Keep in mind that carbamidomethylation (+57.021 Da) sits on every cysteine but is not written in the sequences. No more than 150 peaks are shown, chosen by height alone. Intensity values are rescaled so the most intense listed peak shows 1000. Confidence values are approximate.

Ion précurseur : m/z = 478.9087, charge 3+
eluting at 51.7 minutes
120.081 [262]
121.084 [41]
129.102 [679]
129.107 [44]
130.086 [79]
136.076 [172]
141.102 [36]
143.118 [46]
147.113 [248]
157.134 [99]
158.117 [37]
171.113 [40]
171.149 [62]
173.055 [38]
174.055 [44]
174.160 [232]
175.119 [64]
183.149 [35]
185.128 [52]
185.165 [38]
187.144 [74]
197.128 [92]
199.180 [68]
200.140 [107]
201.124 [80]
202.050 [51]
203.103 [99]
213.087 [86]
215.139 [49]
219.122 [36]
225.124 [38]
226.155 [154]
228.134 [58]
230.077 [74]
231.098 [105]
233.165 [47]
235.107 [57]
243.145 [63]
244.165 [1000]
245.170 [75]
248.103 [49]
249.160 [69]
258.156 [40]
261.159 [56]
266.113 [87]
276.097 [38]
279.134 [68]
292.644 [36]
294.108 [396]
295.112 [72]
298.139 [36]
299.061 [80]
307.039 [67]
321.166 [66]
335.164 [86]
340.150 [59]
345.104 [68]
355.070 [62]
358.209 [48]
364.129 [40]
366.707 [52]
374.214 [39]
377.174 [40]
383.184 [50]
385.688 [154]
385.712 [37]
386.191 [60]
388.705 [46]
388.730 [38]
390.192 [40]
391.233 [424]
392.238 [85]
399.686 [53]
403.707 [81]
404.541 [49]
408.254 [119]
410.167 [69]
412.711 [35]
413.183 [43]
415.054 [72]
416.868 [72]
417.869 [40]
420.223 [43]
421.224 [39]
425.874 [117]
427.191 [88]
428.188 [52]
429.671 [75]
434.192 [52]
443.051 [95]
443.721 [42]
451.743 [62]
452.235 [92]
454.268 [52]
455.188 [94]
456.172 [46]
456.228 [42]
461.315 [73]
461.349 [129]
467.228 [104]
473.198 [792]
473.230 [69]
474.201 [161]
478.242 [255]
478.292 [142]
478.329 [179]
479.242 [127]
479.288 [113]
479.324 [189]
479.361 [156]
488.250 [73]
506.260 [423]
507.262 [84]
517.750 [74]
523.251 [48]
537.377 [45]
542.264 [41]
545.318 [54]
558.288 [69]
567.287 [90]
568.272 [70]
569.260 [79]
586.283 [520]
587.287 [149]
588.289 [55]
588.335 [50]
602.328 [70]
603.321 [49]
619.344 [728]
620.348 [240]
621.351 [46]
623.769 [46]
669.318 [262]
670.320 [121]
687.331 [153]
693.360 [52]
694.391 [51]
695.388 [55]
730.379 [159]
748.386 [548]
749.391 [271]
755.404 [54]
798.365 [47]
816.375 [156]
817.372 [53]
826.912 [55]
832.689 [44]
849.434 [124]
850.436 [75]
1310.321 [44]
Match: KNDDLTELDFPK [near certain]
Modified residues: none; Monoisotopic mass: 1433.7038 Da; Precursor mass error: +0.3 ppm; Intensity explained: 57%; Bond coverage: 9 of 11; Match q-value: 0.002; Protein's organism: Candida albicans; Observed mass: 1433.704 Da; Termini: one end was not made by the enzyme; Residues whose order the peaks leave open: K1-N2
Peak annotations: y1 at 147.113; y2 at 244.165; y3 at 391.233; y4 at 506.260; y5 at 619.344; y6 at 748.386; y7 at 849.434; b2 at 243.145; b4 at 473.198; b5 at 586.283; b6 at 687.331; b7 at 816.375; y1-H2O at 129.102; y1-NH3 at 130.086; y2-H2O at 226.155; y4-H2O at 488.250; y6-H2O at 730.379; b4-H2O at 455.188; b4-NH3 at 456.172; b5-H2O at 568.272; b5-NH3 at 569.260; b6-H2O at 669.318; b6-H2O++ at 335.164; b7-H2O at 798.365; b7-H2O++ at 399.686; b8-H2O++ at 456.228; a5 at 558.288; precursor-NH3+++ at 473.230; int. LT-CO at 187.144; int. LT-H2O at 197.128; int. TE-CO at 203.103; int. TE-H2O at 213.087; int. LT at 215.139; int. ND at 230.077; int. TE at 231.098; int. NDD at 345.104; F immonium at 120.081; F immonium M+1 at 121.084; y2 M+1 at 245.170; y3 M+1 at 392.238; b4 M+1 at 474.201; y4 M+1 at 507.262; b5 M+1 at 587.287; b5 M+2 at 588.289; y5 M+1 at 620.348; y5 M+2 at 621.351; b6-H2O M+1 at 670.320; y6 M+1 at 749.391; b7 M+1 at 817.372; y7 M+1 at 850.436

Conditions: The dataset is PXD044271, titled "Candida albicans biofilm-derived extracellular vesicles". Species of origin: Candida albicans. Experimental condition: strain: SC5314; material: biofilm-derived extracellular vesicles; medium: RPMI 1640 with HEPES; time: 48 h biofilm growth. The peptides result from digestion with trypsin. Mass spectrometer used: Q Exactive HF.